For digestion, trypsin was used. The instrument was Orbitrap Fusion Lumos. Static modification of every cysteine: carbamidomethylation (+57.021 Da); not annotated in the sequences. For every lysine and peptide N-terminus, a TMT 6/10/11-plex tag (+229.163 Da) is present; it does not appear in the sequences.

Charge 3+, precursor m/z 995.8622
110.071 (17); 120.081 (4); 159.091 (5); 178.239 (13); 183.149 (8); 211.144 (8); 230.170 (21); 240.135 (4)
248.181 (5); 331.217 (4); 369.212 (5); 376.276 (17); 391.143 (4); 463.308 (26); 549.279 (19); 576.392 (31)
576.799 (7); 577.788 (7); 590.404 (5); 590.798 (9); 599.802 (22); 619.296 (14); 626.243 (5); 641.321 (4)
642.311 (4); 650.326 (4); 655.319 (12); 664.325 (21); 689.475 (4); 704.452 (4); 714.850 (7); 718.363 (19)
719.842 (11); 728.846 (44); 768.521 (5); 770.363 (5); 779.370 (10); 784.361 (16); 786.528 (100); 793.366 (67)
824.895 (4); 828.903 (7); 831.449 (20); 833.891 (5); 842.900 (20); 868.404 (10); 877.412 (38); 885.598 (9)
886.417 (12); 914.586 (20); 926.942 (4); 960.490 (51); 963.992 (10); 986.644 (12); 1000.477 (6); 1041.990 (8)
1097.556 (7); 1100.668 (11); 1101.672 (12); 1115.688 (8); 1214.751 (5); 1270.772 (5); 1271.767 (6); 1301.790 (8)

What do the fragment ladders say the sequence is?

Precursor at m/z 995.8622 and 3+, hence neutral mass 2984.565 Da.

The y series is read from the C-terminus and starts from water plus a proton (19.018):
y1 376.276: +357.258 = K(+229.16)
y2 463.308: +87.032 = S
y3 576.392: +113.084 = L/I
y4 689.475: +113.083 = L/I
y5 786.528: +97.053 = P
y6 885.598: +99.070 = V
y7 986.644: +101.046 = T
y8 1115.688: +129.044 = E
y9 1214.751: +99.063 = V
y10 1301.790: +87.039 = S
Step from the last y ion to MH+: 1683.78 = a stretch that the mass alone does not identify

b ladder, read from the N-terminal end, beginning with a proton (1.007):
b? 619.296: +618.289 = a stretch that the mass alone does not identify
b? 718.363: +99.067 = V
b? 831.449: +113.086 = L/I
b? 960.490: +129.041 = E
b? 1097.556: +137.066 = H

The complement of y 1301.790 lies 587.23 from b 1097.556: a stretch that the mass alone does not identify

Result: [618.289]VLEH[587.23]SVETVPLLSK, incomplete where a mass is shown. I and L are not distinguished.

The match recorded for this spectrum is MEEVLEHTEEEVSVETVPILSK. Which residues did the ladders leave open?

Gap 618.289 -> (+229.16)-MEE (618.289)
Gap 587.23 -> TEEEV (587.244)
The peptide's calculated mass is 2984.567 Da.

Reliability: 0.99
Fragment assignments:
m/z 110.071: Imm-H
m/z 183.149: PI-CO internal
m/z 211.144: PI internal
m/z 230.170: intact tag
m/z 376.276: y(1)
m/z 463.308: y(2)
m/z 549.279: b(7) 2+
m/z 576.392: y(3)
m/z 590.798: b(8)-H2O 2+
m/z 599.802: b(8) 2+
m/z 619.296: b(3)
m/z 655.319: b(9)-H2O 2+
m/z 664.325: b(9) 2+
m/z 689.475: y(4)
m/z 718.363: b(4)
m/z 719.842: b(10)-H2O 2+
m/z 728.846: b(10) 2+
m/z 768.521: y(5)-H2O
m/z 784.361: b(11)-H2O 2+
m/z 786.528: y(5)
m/z 793.366: b(11) 2+
m/z 831.449: b(5)
m/z 833.891: b(12)-H2O 2+
m/z 842.900: b(12) 2+
m/z 877.412: b(13)-H2O 2+
m/z 885.598: y(6)
m/z 886.417: b(13) 2+
m/z 926.942: b(14)-H2O 2+
m/z 960.490: b(6)
m/z 986.644: y(7)
m/z 1000.477: b(15) 2+
m/z 1041.990: b(16)-H2O 2+
m/z 1097.556: b(7)
m/z 1115.688: y(8)
m/z 1214.751: y(9)
m/z 1301.790: y(10)